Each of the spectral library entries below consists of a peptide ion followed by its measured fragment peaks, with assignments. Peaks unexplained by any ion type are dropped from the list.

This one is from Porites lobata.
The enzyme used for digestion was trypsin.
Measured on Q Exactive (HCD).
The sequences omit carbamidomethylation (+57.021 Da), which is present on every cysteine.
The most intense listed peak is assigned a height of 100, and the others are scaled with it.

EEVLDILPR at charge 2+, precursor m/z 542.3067
84.045 9 Imm-E-H2O
86.097 100 Imm-L/I
102.055 11 a1
175.119 12 y1
185.165 12 internal VL-CO
201.123 9 internal EV-CO
213.160 7 internal VL
229.118 9 internal EV
231.098 26 a2
241.082 23 b2-H2O
255.145 11 y2-NH3
259.092 48 b2
272.172 33 y2
328.187 11 internal VLD
340.150 23 b3-H2O
358.161 10 b3
385.256 29 y3
498.340 42 y4
568.261 6 b5-H2O
613.367 68 y5
726.451 49 y6
825.518 22 y7
Estimated confidence: 99%

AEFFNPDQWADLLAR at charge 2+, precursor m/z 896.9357
159.092 14 Imm-W
173.092 13 a2
175.119 31 y1
201.087 42 b2
212.103 11 internal NP
348.155 34 b3
409.188 13 internal FFN
472.324 17 y4
658.390 17 y6
844.469 19 y7
972.531 20 y8
1184.606 100 y10
1298.659 42 y11
Estimated confidence: 99%

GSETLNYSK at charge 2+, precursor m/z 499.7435
84.045 26 Imm-E-H2O
84.081 23 Imm-K-NH3
86.097 83 Imm-L/I
102.055 100 Imm-E
117.066 75 a2
127.050 80 b2-H2O
129.102 32 y1-H2O
130.086 20 y1-NH3
136.076 27 Imm-Y
145.061 86 b2
147.113 42 y1
189.087 13 internal SE-CO
216.134 13 y2-H2O
217.082 14 internal SE
228.134 19 internal LN
234.145 67 y2
250.118 11 internal NY-CO
256.093 46 b3-H2O
278.114 11 internal NY
329.182 11 internal TLN
357.140 15 b4-H2O
397.208 41 y3
462.227 17 y8-H2O^2
490.738 17 p-H2O^2
494.224 17 y4-NH3
511.251 62 y4
624.335 41 y5
725.382 63 y6
836.414 14 y7-H2O
854.426 16 y7
Estimated confidence: 99%